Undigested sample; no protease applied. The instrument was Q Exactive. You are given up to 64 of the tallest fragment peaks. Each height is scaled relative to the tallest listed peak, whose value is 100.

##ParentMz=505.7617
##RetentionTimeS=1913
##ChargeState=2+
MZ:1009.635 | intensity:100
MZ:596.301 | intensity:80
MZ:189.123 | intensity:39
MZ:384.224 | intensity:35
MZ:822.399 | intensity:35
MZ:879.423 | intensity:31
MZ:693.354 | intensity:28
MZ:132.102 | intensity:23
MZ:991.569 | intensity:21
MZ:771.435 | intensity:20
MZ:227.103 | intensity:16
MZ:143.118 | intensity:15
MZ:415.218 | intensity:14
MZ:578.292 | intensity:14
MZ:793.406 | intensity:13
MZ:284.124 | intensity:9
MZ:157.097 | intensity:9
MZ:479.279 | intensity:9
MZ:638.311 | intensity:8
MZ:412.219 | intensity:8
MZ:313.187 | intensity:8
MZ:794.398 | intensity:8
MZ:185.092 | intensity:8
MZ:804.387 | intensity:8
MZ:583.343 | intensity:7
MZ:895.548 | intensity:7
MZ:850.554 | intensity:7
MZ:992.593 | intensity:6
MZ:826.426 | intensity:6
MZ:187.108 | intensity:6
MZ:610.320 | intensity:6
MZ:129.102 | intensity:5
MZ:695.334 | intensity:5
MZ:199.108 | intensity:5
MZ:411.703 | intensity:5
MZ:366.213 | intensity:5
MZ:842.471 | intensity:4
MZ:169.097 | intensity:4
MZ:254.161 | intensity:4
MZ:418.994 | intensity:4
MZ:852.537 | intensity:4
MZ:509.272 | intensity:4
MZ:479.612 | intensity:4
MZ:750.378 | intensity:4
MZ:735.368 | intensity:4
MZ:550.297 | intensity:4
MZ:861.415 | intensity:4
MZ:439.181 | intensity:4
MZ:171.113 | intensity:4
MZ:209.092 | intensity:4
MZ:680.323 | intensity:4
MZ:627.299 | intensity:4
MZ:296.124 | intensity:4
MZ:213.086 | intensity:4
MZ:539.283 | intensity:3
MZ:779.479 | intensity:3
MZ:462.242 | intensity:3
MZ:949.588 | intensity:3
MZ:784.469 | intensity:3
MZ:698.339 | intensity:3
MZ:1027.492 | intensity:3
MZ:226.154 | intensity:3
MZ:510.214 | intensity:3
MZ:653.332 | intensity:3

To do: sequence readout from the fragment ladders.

A precursor at m/z 505.7617 with charge 2+ means a neutral mass of 1009.509 Da.

y-ion ladder, read starting at the C-terminus, from H2O plus a proton (19.018):
y1 132.102: +113.084 = L/I
y2 189.123: +57.021 = G
y4 415.218: +226.095 = a gap that could be E + P
y6 627.299: +212.081 = a gap that could be D + P
y7 698.339: +71.040 = A
y8 826.426: +128.087 = K
Final y -> MH+: 184.09 = a gap that could be P + S

The b ions, taken from the N-terminus, build up from a proton (1.007):
b2 185.092: +184.085 = a gap that could be P + S
b3 313.187: +128.095 = K
b4 384.224: +71.037 = A
b6 596.301: +212.077 = a gap that could be D + P
b7 693.354: +97.053 = P
b8 822.399: +129.045 = E
b9 879.423: +57.024 = G
Last b ion to MH+ minus water: 113.08 = L/I

From these steps alone: (184.085 Da)KA(212.077 Da)PEGL. Leu and Ile weigh the same, so both are written L.

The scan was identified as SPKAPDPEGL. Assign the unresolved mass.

- SP: calculated 184.085, observed 184.085
- PD: calculated 212.080, observed 212.077
Total: 1009.508 Da calculated, 1009.509 Da from the precursor.

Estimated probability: 0.99
Explained peaks: 132.10 is y1 | 157.10 is a2 | 169.10 is int(AP) | 171.11 is y2-H2O | 185.09 is b2 | 189.12 is y2 | 199.11 is int(PE-CO) | 209.09 is int(PE-H2O) | 213.09 is int(PD) | 226.15 is int(PK) | 227.10 is int(PE) | 284.12 is int(APD) | 313.19 is b3 | 366.21 is b4-H2O | 384.22 is b4 | 411.70 is b8++ | 412.22 is int(KAPD) | 415.22 is y4 | 439.18 is int(PDPE) | 462.24 is y9++ | 509.27 is int(PKAPD) | 578.29 is b6-H2O | 596.30 is b6 | 627.30 is y6 | 680.32 is y7-H2O | 693.35 is b7 | 698.34 is y7 | 794.40 is a8 | 804.39 is b8-H2O | 822.40 is b8 | 826.43 is y8 | 861.42 is b9-H2O | 879.42 is b9